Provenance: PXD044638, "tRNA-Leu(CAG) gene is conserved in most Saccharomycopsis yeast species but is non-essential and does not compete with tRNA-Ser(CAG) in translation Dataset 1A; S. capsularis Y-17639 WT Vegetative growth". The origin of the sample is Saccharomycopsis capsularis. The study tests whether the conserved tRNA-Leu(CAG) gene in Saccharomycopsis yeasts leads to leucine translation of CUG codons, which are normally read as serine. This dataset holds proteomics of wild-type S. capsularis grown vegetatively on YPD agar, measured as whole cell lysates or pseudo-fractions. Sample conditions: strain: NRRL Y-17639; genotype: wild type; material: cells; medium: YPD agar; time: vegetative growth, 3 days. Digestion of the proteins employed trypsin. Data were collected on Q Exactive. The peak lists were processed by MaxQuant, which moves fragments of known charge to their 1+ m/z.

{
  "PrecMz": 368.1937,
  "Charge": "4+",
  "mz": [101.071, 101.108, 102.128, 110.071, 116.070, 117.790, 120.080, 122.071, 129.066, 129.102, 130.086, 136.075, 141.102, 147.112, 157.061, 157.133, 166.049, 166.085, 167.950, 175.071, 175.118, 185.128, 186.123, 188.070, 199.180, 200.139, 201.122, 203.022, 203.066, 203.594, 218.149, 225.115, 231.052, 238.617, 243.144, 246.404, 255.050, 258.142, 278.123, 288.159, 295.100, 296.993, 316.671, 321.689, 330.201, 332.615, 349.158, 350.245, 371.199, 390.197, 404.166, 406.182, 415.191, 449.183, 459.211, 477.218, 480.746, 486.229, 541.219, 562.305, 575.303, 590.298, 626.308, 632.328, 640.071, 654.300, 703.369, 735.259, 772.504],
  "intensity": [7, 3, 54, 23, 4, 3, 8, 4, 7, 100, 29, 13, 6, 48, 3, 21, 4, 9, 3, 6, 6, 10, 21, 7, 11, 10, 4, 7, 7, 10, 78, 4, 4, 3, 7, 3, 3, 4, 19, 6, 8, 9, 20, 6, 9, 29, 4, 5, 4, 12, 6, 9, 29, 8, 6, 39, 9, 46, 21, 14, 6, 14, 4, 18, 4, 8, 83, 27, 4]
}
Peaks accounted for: 147.112 (y1), 218.149 (y2), 390.197 (y4), 288.159 (y6^2+), 632.328 (y7), 316.671 (y7^2+), 703.369 (y8), 541.219 (b6), 654.300 (b7), 129.102 (y1-H2O), 130.086 (y1-NH3), 200.139 (y2-H2O), 201.122 (y2-NH3), 278.123 (b3-CH4SO), 349.158 (b4-CH4SO), 406.182 (b5-CH4SO), 477.218 (b6-CH4SO), 590.298 (b7-CH4SO), 626.308 (a7), 243.144 (int. GGK), 101.108 (imm. K), 110.071 (imm. H)
Candidate: M(+15.99)GHAGAIIAGGKGDAK
Posterior probability: 98%
Formula: C61H104N20O20S
Calculated monoisotopic mass: 1468.7456 Da
Mass error: +0.0 ppm
Explained intensity: 54%
Bond coverage: 8 of 15
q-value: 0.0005